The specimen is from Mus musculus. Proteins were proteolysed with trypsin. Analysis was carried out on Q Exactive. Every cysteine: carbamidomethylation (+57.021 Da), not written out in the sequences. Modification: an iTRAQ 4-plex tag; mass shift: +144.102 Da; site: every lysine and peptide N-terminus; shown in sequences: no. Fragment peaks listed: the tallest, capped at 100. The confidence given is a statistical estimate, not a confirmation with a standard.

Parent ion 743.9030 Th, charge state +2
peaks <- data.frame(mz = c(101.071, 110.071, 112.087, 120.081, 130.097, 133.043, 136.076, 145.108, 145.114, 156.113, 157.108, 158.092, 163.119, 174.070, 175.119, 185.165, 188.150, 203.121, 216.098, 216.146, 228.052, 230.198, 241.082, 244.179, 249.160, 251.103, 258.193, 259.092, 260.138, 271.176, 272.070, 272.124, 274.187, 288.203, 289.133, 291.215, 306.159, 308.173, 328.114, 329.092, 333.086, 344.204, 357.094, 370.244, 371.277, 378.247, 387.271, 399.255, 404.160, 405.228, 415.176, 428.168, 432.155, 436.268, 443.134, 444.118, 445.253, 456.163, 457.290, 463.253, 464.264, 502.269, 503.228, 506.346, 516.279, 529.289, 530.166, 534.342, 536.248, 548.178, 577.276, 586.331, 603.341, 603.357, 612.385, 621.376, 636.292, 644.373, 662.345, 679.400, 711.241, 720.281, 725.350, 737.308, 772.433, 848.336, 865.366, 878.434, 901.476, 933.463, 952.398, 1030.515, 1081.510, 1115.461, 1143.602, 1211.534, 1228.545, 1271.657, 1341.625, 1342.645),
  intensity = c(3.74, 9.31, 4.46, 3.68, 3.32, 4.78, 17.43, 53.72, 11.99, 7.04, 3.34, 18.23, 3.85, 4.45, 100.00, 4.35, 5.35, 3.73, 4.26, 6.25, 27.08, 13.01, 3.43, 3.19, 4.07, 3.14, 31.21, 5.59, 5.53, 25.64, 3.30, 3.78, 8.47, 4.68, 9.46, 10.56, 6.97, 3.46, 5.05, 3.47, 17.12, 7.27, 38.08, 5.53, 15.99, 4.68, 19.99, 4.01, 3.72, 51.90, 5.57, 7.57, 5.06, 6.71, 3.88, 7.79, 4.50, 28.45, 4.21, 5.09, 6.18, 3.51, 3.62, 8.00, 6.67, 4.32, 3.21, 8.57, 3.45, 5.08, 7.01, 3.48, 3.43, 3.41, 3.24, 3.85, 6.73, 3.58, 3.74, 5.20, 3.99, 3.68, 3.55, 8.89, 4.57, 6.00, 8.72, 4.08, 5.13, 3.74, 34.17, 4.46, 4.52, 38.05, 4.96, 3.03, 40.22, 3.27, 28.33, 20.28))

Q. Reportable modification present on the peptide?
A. No, nothing to report.

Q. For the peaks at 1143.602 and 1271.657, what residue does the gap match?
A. The distance between the peaks is 128.055, which fits the residue mass of glutamine (Q), 128.059.

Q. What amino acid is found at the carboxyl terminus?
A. Arginine, written R.

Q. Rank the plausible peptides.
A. AQLEEQLQEVR
Reliability: 99%
Could also be: n/a

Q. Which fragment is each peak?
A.
m/z 175.12: y1
m/z 274.19: y2
m/z 644.37: y5
m/z 772.43: y6
m/z 901.48: y7
m/z 1030.52: y8
m/z 1143.60: y9
m/z 1271.66: y10
m/z 216.15: b1
m/z 344.20: b2
m/z 457.29: b3
m/z 586.33: b4
m/z 157.11: y1-H2O
m/z 158.09: y1-NH3
m/z 188.15: a1
m/z 101.07: immonium Q
m/z 112.09: immonium R-NH3
m/z 145.11: whole tag

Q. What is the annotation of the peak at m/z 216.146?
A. The peak at m/z 216.146 comes from b1, that is, the first residue (A), charge 1+.

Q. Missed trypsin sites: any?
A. No.

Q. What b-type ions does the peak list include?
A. b1, b2, b3 and b4.

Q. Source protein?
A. Epidermal growth factor receptor substrate 15 (Eps15, P42567), residues 406 to 416.